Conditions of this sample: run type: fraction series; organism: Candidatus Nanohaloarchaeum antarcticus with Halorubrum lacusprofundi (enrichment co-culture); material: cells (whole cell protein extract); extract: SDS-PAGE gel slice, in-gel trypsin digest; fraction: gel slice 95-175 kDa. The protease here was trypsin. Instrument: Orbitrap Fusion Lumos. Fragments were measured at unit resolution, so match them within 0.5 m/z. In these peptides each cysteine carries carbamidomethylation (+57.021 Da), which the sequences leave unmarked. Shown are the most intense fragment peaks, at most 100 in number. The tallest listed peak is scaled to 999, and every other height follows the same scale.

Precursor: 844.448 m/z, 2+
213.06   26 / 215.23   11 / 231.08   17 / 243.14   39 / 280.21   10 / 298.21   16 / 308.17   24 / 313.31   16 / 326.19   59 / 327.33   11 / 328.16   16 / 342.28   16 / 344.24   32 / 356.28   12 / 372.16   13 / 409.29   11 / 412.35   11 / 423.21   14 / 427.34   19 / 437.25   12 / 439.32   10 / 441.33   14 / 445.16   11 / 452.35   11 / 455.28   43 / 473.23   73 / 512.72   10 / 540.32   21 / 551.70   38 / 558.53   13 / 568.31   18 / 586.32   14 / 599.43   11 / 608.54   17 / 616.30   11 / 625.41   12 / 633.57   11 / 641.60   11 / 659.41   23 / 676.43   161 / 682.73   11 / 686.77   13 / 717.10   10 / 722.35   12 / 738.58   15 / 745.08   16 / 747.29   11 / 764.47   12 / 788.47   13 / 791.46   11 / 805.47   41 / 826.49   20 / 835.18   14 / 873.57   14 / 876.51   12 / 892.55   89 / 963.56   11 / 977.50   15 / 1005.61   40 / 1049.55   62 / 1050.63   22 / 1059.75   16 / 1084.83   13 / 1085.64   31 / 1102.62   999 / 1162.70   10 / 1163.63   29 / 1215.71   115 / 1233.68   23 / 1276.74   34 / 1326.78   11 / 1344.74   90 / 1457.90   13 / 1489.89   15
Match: ETIELPLSEPGVFTR
Reliability: 99%
Calculated mass: 1686.8829 Da
Intensity explained: 67%
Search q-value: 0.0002
Measured neutral mass: 1686.881 Da
Annotated peaks: 213.06 -> b2-H2O, 326.19 -> b3-H2O, 344.24 -> b3, 455.28 -> b4-H2O, 473.23 -> b4, 551.70 -> y10 2+, 659.41 -> y6-NH3, 676.43 -> y6, 805.47 -> y7, 892.55 -> y8, 1005.61 -> y9, 1085.64 -> y10-NH3, 1102.62 -> y10, 1215.71 -> y11, 1344.74 -> y12